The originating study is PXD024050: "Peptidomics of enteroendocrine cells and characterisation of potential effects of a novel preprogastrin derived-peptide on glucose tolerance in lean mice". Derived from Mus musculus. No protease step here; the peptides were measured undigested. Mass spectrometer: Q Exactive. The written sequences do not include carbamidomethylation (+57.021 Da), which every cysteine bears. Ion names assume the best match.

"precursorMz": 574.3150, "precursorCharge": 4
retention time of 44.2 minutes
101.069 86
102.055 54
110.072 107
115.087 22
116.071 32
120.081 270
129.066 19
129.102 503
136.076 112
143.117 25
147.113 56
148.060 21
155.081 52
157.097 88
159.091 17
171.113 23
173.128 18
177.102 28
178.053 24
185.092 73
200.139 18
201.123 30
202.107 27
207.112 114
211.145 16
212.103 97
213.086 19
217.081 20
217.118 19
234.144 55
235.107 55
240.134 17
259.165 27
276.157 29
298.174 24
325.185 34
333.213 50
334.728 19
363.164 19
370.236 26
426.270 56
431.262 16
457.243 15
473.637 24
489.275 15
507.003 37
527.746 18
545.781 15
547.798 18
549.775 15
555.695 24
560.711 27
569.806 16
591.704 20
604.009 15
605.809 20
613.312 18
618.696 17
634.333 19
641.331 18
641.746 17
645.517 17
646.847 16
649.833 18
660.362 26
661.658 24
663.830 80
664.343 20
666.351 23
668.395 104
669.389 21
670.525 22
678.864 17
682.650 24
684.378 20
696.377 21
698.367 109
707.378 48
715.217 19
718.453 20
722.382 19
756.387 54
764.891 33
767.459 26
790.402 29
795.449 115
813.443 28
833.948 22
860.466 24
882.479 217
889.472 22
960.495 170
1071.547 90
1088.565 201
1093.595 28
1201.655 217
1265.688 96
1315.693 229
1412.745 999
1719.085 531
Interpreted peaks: 148.06 y1, 276.16 y2, 790.40 y6, 889.47 y7, 960.50 y8, 1088.57 y9, 1201.66 y10, 1315.69 y11, 1412.75 y12, 666.35 y17^3, 185.09 b2, 298.17 b3, 426.27 b4, 668.40 b6, 767.46 b7, 882.48 b8, 1093.60 b10, 1071.55 y9-NH3, 649.83 y11-NH3^2, 698.37 y12-NH3^2, 157.10 a2, 569.81 prec-H2O^4, 143.12 int AV-CO, 171.11 int AV, 211.15 int PL, 212.10 int PN, 213.09 int DP, 325.19 int PNI, 101.07 immonium Q, 102.06 immonium E
Interpretation: SPLKLEVDPNIQAVRTQEKE (confidence 99%)
Mods: none; Elemental formula: C99H168N28O34; Matched intensity: 48%; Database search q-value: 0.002; Protein: Keratin, type II cytoskeletal 8 (Krt8, P11679); Protein's organism: Mus musculus; Neutral mass: 2293.231 Da